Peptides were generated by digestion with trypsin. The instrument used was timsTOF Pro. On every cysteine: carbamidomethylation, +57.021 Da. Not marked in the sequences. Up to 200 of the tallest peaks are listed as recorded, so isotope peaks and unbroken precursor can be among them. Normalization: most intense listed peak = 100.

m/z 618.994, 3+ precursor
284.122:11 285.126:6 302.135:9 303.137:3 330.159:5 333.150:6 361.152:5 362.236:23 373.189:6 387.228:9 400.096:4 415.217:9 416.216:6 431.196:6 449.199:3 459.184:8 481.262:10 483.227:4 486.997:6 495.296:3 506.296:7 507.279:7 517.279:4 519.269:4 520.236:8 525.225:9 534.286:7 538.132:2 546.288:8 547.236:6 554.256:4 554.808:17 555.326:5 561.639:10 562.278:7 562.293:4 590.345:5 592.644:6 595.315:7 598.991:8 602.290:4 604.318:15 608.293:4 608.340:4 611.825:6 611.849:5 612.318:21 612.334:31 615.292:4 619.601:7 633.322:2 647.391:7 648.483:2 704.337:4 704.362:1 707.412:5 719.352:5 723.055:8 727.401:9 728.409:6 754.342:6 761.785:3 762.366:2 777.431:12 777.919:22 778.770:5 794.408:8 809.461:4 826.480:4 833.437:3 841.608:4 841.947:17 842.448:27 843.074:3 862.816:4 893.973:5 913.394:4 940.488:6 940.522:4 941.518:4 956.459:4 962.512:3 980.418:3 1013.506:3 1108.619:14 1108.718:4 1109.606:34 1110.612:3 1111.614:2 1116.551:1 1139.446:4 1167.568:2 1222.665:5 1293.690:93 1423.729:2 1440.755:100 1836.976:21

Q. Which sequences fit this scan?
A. ATEIFANPANVHEVSKK
Chance of being right: 0.99
Could also be: n/a

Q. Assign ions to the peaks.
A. 284.122 (b3-18), 302.135 (b3), 303.137 (b3 13C), 362.236 (y3), 415.217 (b4), 519.269 (internal PANVH), 546.288 (y10-17(2+)), 554.808 (y10(2+)), 562.293 (b5), 590.345 (y5), 595.315 (y16(3+)), 611.825 (y11(2+)), 633.322 (b6), 727.401 (y6), 728.409 (y6 13C), 777.431 (y14(2+)), 809.461 (y7-17), 826.480 (y7), 833.437 (y15-17(2+)), 841.947 (y15(2+)), 842.448 (y15(2+) 13C), 940.522 (y8), 941.518 (y8 13C), 1108.619 (y10), 1222.665 (y11), 1293.690 (y12), 1423.729 (y13-17), 1440.755 (y13)